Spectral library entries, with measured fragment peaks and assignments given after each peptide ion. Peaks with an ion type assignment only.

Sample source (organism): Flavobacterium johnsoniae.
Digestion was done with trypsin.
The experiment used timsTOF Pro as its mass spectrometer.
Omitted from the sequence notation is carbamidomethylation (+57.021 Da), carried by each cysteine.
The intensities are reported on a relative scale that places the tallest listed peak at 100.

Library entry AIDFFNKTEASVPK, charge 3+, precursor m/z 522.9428
226.155: 19 [y2-H2O]
244.164: 32 [y2]
300.156: 23 [b3]
447.221: 16 [b4]
487.266: 46 [y9++]
501.297: 69 [y5]
653.315: 16 [b12-H2O++]
691.852: 100 [y12++]
731.391: 45 [y7]
973.527: 34 [y9]
1103.572: 22 [y10-NH3]
Est. probability: 99%

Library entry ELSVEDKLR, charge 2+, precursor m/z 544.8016
330.171: 5 [b3]
416.293: 9 [y3]
514.294: 5 [y4-NH3]
531.318: 5 [y4]
535.795: 34 [precursor-H2O++]
536.286: 8 [precursor-NH3++]
558.282: 3 [b5]
642.352: 6 [y5-H2O]
660.363: 26 [y5]
759.436: 27 [y6]
846.470: 100 [y7]
Est. probability: 99%